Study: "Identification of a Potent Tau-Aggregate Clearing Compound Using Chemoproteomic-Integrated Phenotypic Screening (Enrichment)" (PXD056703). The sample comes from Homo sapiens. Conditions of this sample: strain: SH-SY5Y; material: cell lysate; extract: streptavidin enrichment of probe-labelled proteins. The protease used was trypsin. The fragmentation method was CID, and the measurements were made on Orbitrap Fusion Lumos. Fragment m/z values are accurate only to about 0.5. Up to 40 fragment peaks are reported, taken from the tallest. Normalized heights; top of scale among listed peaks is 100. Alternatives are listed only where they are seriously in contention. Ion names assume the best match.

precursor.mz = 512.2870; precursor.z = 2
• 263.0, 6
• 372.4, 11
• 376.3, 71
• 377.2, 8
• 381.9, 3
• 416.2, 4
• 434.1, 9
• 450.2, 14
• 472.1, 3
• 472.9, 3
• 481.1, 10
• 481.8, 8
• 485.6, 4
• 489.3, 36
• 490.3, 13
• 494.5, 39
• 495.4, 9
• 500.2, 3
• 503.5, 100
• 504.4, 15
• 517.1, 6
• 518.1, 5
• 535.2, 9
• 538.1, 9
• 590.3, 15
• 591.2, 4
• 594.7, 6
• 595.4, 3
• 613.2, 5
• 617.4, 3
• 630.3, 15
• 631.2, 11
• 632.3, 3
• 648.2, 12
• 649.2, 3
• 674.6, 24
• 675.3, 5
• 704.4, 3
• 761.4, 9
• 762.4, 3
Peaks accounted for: 376.3 is y1+ | 489.3 is y2+ | 590.3 is y3+ | 704.4 is y4+ | 761.4 is y5+ | 263.0 is b2+ | 434.1 is b4+ | 535.2 is b5+ | 648.2 is b6+ | 372.4 is y5-H2O++ | 416.2 is b4-H2O+ | 517.1 is b5-H2O+ | 630.3 is b6-H2O+ | 503.5 is p-H2O++ | 377.2 is y1+ M+1 | 490.3 is y2+ M+1 | 591.2 is y3+ M+1 | 649.2 is b6+ M+1 | 762.4 is y5+ M+1
Possible sequences:
1. FDGNTLK[+229.1629] [99%]
Molecular formula: C43[13C]4H75N10[15N]O14
Monoisotopic mass: 1022.5600 Da
Precursor error: -0.5 ppm
Share of listed intensity explained: 64%
Backbone bonds with an ion: 5 of 6
From protein: NudC domain-containing protein 1 (NUDCD1, Q96RS6)
Species: Homo sapiens
Neutral mass: 1022.559 Da
Residues the ladder does not order: F1-D2